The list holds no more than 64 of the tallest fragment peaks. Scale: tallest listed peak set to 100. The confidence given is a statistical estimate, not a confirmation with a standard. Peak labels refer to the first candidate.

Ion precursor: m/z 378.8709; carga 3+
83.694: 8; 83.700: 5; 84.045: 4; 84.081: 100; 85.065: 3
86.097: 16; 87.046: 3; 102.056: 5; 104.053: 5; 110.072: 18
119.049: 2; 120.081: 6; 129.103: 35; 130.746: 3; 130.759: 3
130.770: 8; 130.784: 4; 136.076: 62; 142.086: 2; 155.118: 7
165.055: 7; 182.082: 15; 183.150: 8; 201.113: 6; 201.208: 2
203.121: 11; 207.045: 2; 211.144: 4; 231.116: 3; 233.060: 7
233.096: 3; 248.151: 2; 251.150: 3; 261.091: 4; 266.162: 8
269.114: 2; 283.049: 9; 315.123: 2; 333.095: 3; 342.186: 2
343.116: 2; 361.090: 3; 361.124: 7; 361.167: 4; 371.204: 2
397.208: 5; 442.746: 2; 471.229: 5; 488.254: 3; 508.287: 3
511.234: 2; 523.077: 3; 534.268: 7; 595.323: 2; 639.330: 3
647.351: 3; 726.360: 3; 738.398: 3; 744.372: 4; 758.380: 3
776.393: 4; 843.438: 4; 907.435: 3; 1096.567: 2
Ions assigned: 182.082 = y1 +Y, 269.114 = y2 +S, 397.208 = y3 +K, 534.268 = y4 +H, 647.351 = y5 +L, 776.393 = y6 +E, 907.435 = y7 +M, 488.254 = b4, 738.398 = b6 +LH, 758.380 = y6-H2O, 211.144 = b2-NH3, 342.186 = b3-NH3, 471.229 = b4-NH3, 508.287 = ELHK internal, 511.234 = MELH internal, 84.045 = imm. E-H2O, 84.081 = imm. K-NH3, 86.097 = imm. L/I, 102.056 = imm. E, 104.053 = imm. M, 110.072 = imm. H, 136.076 = imm. Y
Possible identities:
- KVMELHKSY (confidence 75%)
- KVMEIHSKY (confidence 25%)
Observed mass: 1133.591 Da

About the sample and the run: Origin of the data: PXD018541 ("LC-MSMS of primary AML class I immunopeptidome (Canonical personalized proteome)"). Source organism: Homo sapiens. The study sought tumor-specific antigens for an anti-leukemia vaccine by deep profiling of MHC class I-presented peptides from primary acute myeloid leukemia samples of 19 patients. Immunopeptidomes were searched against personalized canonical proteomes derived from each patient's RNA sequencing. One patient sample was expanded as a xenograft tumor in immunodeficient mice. The sample: material: leukemic blasts; clinical group: acute myeloid leukemia; extract: MHC class I peptides. The spectra come from peptides that were not subjected to protease digestion. Instrument: Q Exactive HF.